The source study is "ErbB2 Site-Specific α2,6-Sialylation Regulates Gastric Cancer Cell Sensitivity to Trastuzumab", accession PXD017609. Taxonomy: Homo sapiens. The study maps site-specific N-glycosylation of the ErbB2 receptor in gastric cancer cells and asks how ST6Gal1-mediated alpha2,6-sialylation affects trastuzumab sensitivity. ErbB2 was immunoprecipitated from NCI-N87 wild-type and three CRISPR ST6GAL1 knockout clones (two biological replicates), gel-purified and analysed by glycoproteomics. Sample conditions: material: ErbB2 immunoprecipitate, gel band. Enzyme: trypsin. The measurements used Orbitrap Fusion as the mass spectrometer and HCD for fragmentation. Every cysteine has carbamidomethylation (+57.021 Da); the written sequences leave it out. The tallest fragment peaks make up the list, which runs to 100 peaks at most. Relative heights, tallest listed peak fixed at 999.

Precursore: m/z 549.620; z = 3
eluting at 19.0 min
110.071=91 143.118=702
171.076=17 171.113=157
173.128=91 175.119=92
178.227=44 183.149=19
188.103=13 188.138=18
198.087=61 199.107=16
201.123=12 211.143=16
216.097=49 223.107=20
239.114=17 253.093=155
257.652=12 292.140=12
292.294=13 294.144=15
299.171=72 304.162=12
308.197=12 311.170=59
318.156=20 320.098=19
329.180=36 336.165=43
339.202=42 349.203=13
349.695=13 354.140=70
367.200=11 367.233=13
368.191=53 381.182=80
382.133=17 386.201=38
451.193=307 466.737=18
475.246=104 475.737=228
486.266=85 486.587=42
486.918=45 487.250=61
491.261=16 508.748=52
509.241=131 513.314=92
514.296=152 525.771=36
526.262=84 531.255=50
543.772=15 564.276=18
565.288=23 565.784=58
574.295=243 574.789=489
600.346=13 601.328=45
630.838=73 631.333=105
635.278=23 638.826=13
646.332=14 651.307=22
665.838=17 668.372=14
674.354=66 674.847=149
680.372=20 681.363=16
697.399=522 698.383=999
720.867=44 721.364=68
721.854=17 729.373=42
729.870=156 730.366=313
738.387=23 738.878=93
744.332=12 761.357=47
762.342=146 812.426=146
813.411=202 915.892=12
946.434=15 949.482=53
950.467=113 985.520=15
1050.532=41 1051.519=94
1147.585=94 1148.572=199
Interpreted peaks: 175.119 y1 | 304.162 y2 | 514.296 y4 | 257.652 y4^2 | 601.328 y5 | 698.383 y6 | 349.695 y6^2 | 813.411 y7 | 950.467 y8 | 475.737 y8^2 | 1051.519 y9 | 526.262 y9^2 | 1148.572 y10 | 574.789 y10^2 | 631.333 y11^2 | 674.847 y12^2 | 738.878 y13^2 | 171.113 b2 | 299.171 b3 | 386.201 b4 | 697.399 b7 | 949.482 b9 | 475.246 b9^2 | 681.363 y6-NH3 | 565.784 y10-H2O^2 | 665.838 y12-H2O^2 | 729.870 y13-H2O^2 | 730.366 y13-NH3^2 | 368.191 b4-H2O | 680.372 b7-NH3 | 143.118 a2 | 173.128 internal SL-CO | 183.149 internal LP-CO | 188.103 internal QS-CO | 198.087 internal QS-H2O | 199.107 internal PT | 201.123 internal SL | 211.143 internal LP | 216.097 internal QS | 239.114 internal TH | 253.093 internal HD | 311.170 internal LQS-H2O | 318.156 internal PTH-H2O | 329.180 internal LQS | 336.165 internal PTH | 354.140 internal THD | 451.193 internal PTHD | 635.278 internal PTHDPS | 110.071 imm. H
Possible identities:
  GLQSLPTHDPSPLQ[Deamidated]R - 99%
Mods: deamidation on Q14 | Elemental formula: C71H115N21O24 | Share of listed intensity explained: 74% | Cleavages seen: 12 of 14 | Organism: Homo sapiens | Neutral mass: 1645.838 Da